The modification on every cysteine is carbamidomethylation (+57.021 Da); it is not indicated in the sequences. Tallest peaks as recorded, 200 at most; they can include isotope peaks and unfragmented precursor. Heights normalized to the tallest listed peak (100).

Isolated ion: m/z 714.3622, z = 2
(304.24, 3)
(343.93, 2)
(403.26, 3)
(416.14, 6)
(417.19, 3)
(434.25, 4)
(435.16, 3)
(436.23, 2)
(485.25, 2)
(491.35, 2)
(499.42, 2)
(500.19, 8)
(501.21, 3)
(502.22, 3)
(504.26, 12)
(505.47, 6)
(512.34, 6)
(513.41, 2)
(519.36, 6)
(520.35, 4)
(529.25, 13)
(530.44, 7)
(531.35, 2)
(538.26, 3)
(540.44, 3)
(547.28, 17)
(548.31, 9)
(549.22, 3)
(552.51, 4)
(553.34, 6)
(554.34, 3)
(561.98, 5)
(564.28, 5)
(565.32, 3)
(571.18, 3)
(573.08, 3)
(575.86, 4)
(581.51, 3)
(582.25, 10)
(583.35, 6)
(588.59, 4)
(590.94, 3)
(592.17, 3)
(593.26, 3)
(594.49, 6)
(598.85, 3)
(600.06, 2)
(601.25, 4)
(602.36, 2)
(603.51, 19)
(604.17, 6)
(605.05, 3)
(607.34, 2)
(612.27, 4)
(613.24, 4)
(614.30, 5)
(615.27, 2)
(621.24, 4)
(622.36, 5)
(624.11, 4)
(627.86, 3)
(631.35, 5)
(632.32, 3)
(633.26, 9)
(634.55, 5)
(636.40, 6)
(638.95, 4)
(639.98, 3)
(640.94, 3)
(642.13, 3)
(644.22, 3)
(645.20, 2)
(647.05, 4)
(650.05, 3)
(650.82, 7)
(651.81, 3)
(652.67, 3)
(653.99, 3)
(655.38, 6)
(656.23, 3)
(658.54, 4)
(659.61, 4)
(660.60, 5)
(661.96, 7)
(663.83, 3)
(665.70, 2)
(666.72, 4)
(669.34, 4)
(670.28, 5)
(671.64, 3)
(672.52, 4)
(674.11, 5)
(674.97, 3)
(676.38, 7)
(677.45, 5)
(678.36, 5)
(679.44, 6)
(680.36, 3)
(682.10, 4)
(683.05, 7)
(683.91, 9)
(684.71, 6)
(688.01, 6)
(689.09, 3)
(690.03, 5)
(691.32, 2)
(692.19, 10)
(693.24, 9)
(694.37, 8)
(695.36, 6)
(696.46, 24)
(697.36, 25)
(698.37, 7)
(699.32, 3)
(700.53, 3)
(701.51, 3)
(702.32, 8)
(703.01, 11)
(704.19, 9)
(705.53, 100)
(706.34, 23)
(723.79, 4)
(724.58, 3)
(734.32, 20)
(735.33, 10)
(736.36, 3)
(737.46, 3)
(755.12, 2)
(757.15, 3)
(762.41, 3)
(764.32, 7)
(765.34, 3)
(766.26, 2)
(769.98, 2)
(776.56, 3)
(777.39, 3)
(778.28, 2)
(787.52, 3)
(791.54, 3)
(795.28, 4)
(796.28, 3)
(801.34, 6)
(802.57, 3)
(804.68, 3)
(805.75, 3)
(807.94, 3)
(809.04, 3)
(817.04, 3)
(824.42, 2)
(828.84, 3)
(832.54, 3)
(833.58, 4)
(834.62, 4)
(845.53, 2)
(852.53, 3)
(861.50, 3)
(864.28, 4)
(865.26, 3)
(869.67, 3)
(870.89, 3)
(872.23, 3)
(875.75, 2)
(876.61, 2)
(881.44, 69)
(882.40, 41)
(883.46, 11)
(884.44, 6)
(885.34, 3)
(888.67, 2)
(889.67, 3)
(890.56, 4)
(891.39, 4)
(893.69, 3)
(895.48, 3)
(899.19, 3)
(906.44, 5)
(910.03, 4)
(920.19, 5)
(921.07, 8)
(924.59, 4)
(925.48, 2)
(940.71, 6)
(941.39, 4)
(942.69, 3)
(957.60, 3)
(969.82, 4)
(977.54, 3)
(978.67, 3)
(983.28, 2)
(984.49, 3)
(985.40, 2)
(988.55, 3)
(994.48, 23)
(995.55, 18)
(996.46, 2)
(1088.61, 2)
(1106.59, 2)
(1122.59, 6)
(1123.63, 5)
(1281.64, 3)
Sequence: FGTQIFTETVER
Probability: 99%
Other candidates: none found
Modifications: none
Molecular formula: C64H98N16O21
Calculated mass: 1426.7092 Da
Precursor mass error: +0.4 ppm
Intensity explained: 32%
Fragment matches:
403.26 y3
504.26 y4
633.26 y5
734.32 y6
881.44 y7
994.48 y8
1122.59 y9
434.25 b4
547.28 b5
603.51 y10-H2O^2
416.14 b4-H2O
529.25 b5-H2O
906.44 b8-H2O
705.53 p-H2O^2
735.33 y6 13C
882.40 y7 13C
995.55 y8 13C
1123.63 y9 13C

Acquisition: Biological source: Ceratopteris richardii. Proteins were digested with trypsin. Source instrument: Orbitrap Fusion. Low-resolution MS/MS; allow 0.5 m/z on fragment masses.